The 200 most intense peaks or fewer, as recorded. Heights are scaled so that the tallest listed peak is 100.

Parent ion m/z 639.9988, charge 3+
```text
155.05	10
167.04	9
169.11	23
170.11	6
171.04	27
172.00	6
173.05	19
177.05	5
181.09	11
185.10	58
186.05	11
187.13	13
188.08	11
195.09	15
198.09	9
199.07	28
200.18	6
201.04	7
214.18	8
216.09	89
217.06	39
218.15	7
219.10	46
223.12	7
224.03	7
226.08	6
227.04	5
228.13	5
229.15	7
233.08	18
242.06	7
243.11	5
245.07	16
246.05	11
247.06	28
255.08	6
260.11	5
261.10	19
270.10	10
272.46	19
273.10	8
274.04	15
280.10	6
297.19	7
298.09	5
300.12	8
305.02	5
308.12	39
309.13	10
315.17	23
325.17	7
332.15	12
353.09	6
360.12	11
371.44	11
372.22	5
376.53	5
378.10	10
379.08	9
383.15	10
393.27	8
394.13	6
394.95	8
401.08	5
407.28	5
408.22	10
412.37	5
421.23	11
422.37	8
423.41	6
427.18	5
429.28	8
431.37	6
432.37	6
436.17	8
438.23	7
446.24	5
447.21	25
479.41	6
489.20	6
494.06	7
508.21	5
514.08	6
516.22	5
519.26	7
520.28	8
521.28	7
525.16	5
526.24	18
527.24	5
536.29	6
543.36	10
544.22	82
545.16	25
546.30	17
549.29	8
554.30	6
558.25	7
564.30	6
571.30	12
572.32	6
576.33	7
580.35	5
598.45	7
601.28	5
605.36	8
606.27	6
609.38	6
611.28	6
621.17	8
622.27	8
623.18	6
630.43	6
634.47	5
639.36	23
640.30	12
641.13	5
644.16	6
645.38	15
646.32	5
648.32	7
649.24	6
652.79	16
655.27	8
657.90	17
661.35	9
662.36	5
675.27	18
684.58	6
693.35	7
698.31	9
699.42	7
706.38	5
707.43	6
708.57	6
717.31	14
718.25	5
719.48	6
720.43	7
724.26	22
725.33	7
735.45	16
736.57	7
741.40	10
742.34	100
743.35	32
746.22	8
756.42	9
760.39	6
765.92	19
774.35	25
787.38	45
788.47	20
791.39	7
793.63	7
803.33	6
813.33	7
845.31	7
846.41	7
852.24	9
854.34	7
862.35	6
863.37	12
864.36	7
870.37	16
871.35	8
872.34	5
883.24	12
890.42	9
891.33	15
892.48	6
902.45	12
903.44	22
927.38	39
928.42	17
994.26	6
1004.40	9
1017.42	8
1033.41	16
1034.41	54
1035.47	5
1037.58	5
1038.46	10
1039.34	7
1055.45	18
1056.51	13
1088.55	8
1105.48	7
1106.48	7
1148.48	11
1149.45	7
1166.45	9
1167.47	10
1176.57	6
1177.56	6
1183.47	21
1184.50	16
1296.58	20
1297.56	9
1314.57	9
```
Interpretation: TNVLGHLQQGGAPTPFDR(+10) - confident, 99%
Modified residues: a heavy SILAC label on R18; Matched intensity: 32%; Backbone bonds with an ion: 14 of 17; Protein: ATP-dependent 6-phosphofructokinase, liver type (PFKL, P17858); Position in protein: 655-672; Stretches of unproven order: T1-N2, L4-H6
Fragment ions: 167.04 is y1-H2O; 185.10 is y1; 198.09 is b2-H2O; 199.07 is b2-NH3; 216.09 is b2; 300.12 is y2; 315.17 is b3; 447.21 is y3; 526.24 is y4-H2O; 544.22 is y4; 545.16 is y4 M+1; 645.38 is y5; 646.32 is y5 M+1; 717.31 is y13 2+ or b7-H2O; 735.45 is b7; 742.34 is y6; 743.35 is y6 M+1; 813.33 is y7; 846.41 is b8-NH3; 863.37 is b8; 864.36 is b8 M+1; 870.37 is y8; 871.35 is y8 M+1; 927.38 is y9; 928.42 is y9 M+1; 1055.45 is y10; 1056.51 is y10 M+1; 1105.48 is b11; 1176.57 is b12; 1183.47 is y11; 1184.50 is y11 M+1; 1296.58 is y12; 1297.56 is y12 M+1

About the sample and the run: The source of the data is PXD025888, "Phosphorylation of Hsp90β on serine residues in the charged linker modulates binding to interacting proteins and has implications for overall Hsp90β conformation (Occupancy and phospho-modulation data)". Source organism: Homo sapiens. Which instrument? Orbitrap Fusion. Fragment m/z values are accurate only to about 0.5.